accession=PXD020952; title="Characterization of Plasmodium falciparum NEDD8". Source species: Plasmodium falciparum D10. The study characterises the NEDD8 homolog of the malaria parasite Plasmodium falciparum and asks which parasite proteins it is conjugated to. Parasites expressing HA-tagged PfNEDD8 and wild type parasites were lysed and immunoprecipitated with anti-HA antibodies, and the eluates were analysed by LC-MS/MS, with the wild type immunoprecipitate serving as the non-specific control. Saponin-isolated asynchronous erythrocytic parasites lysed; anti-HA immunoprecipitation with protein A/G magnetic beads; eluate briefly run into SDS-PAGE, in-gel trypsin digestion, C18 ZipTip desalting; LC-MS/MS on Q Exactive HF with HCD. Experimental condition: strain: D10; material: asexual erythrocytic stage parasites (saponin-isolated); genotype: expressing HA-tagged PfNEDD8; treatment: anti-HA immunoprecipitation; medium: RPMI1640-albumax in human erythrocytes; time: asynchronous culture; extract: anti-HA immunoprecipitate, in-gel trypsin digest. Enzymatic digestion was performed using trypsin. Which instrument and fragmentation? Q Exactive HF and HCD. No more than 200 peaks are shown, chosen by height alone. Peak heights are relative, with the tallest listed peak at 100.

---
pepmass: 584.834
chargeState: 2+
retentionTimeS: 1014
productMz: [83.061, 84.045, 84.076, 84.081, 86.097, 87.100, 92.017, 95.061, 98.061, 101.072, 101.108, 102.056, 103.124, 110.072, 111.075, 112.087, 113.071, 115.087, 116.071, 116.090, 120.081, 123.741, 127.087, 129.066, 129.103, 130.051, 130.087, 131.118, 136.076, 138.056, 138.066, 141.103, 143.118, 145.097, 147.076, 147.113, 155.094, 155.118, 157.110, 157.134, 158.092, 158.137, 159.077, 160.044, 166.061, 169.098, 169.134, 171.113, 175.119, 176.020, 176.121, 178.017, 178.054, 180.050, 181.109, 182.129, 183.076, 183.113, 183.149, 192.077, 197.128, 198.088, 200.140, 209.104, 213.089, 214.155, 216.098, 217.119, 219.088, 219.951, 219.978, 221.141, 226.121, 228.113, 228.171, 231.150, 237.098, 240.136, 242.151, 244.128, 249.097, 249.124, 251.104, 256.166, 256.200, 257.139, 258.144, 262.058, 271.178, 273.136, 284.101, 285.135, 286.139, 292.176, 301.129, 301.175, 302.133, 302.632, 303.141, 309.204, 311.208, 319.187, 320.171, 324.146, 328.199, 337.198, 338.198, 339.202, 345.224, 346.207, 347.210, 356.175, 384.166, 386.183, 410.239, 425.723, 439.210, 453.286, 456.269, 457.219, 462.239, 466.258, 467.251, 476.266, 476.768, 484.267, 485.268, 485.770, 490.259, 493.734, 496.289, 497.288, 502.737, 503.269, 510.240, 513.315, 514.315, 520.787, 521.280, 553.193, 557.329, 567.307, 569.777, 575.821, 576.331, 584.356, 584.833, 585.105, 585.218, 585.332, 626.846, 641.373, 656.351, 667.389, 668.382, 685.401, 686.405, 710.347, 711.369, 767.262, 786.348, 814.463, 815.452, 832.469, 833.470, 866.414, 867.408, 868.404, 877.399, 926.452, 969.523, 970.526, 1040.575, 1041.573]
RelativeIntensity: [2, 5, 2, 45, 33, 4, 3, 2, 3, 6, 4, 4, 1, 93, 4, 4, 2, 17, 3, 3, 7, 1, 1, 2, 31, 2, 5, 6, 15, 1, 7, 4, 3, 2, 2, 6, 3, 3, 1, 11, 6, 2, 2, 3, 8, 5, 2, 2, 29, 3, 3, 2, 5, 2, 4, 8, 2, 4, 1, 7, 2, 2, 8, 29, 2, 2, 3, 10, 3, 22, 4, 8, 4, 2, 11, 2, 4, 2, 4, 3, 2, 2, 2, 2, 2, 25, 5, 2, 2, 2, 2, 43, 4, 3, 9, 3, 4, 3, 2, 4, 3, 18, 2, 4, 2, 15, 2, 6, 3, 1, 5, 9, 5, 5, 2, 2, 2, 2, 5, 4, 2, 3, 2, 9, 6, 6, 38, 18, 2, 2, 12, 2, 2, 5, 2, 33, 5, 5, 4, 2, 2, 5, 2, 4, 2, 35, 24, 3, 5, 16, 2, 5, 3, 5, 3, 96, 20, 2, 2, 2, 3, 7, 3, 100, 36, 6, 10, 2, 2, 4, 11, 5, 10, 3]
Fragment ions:
- y1 +R, 175.119
- y3 +GL, 345.224
- y5 +PA, 513.315
- y7 +TA, 685.401
- y8 +F, 832.469
- y9 +H, 969.523
- y9(2+), 485.268
- y10 +A, 1040.575
- y10(2+), 520.787
- b2 +KA, 200.140
- b3 +H, 337.198
- b4 +F, 484.267
- b6 +TA, 656.351
- y1-H2O, 157.110
- y1-NH3, 158.092
- y2-NH3, 271.178
- y3-NH3, 328.199
- y5-NH3, 496.289
- y7-H2O, 667.389
- y8-H2O, 814.463
- y9-H2O(2+), 476.266
- b2-H2O, 182.129
- b2-NH3, 183.113
- b3-H2O, 319.187
- b3-NH3, 320.171
- b4-H2O, 466.258
- b5-H2O, 567.307
- a1, 101.108
- a3, 309.204
- a4, 456.269
- precursor(2+), 584.833
- internal AG-CO, 101.072
- internal AG, 129.066
- internal AP-CO, 141.103
- internal GL-CO, 143.118
- internal AP, 169.098
- internal GL, 171.113
- internal AH-CO, 181.109
- internal AH, 209.104
- internal PAG, 226.121
- internal APA, 240.136
- internal AGL, 242.151
- internal FT, 249.124
- internal HF-CO, 257.139
- internal HF, 285.135
- internal PAGL, 339.202
- internal AHF, 356.175
- internal HFT, 386.183
- internal AHFT, 457.219
- K-NH3 immonium, 84.081
- L/I immonium, 86.097
- H immonium, 110.072
- R-NH3 immonium, 112.087
- F immonium, 120.081
- L/I immonium M+1, 87.100
- H immonium M+1, 111.075
- y1 M+1, 176.121
- internal HF-CO M+1, 258.144
- internal HF M+1, 286.139
- b3 M+1, 338.198
- y9-H2O(2+) M+1, 476.768
- y9(2+) M+1, 485.770
- y5-NH3 M+1, 497.288
- y5 M+1, 514.315
- precursor(2+) M+1, 585.332
- y7 M+1, 686.405
- y8 M+1, 833.470
- y9 M+1, 970.526
- y10 M+1, 1041.573
Peptide candidates:
* KAHFTAPAGLR [secure, 99%]
PTMs: none
Theoretical neutral mass: 1167.6513 Da
Bond coverage: 7 of 10
Species: Plasmodium falciparum
Order not fixed by the main ion series: T5-A6, P7-A8, G9-L10